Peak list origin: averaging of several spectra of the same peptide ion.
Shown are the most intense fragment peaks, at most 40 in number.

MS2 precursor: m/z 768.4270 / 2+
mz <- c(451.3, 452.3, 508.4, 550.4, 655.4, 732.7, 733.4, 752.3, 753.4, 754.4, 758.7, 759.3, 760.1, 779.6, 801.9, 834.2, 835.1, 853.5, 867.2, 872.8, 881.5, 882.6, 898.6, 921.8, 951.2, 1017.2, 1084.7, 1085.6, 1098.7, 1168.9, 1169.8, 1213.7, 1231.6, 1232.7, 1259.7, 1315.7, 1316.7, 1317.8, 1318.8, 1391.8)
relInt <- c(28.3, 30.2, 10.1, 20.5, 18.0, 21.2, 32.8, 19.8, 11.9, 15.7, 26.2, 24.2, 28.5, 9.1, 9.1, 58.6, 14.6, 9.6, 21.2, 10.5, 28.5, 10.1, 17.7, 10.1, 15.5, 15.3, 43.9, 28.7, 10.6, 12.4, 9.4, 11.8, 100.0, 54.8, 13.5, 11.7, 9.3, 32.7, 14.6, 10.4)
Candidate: [iTRAQ8plex]-FWNEFGK[iTRAQ8plex]
Reliability: 0.99
Formula: C60[13C]14H106N16[15N]2O17 | Cleavages seen: 5 of 6 | Protein's organism: Arabidopsis thaliana
Fragment ions:
m/z 1084.7: y_6
m/z 452.3: b_1
m/z 1085.6: b_6
m/z 881.5: b_4
m/z 451.3: y_1
m/z 759.3: parent-H2O++
m/z 655.4: y_3
m/z 898.6: y_5
m/z 882.6: b_4 iso1
m/z 508.4: y_2
m/z 853.5: a_4

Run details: Sample from Arabidopsis thaliana. Fragmentation by CID. Fragment masses are of low resolution, good to about 0.5 m/z.